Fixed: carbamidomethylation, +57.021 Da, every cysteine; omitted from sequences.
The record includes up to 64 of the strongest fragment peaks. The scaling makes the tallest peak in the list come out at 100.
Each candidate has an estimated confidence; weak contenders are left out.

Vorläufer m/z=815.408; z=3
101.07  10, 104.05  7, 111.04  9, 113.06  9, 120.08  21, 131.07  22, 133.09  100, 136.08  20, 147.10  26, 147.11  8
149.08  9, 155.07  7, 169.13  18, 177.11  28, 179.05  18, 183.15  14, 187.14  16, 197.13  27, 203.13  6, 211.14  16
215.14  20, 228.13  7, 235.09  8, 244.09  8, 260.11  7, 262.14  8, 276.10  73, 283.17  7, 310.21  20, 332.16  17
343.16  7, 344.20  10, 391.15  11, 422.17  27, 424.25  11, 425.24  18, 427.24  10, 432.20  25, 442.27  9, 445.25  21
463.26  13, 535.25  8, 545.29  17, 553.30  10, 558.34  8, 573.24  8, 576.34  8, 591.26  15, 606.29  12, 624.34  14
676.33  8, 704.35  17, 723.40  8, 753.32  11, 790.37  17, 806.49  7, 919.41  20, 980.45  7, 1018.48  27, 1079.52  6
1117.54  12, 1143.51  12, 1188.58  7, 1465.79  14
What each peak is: 101.07 = Q immonium, 104.05 = M immonium, 179.05 = y(1), 235.09 = a(2), 276.10 = y(2), 310.21 = int(PIV), 343.16 = int(VDQ), 391.15 = b(3), 425.24 = int(PIVD), 432.20 = y(3), 545.29 = y(4), 553.30 = int(PIVDQ), 591.26 = b(5), 624.34 = int(PIVDQA), 676.33 = y(5), 704.35 = b(6), 790.37 = y(6), 919.41 = y(7), 1018.48 = y(8), 1117.54 = y(9), 1188.58 = y(10)
Best match: MMQSLIPIVDQAVVENMIRPC
Estimated probability: 99%
Chemical formula: C104H178N28O31S4
Share of listed intensity explained: 36%
Order not fixed by the main ion series: M1-Q3, S4-L5, P7-Q11

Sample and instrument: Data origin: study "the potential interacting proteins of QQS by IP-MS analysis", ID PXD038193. organism=Arabidopsis thaliana. Conditions of this sample: material: anthers; time: flower stage 12-15; genotype: QQS overexpression (35S:QQS-Flag); extract: anti-FLAG immunoprecipitation. Proteins were cut into peptides with trypsin. For these measurements the instrument was LTQ and fragmentation was done by HCD.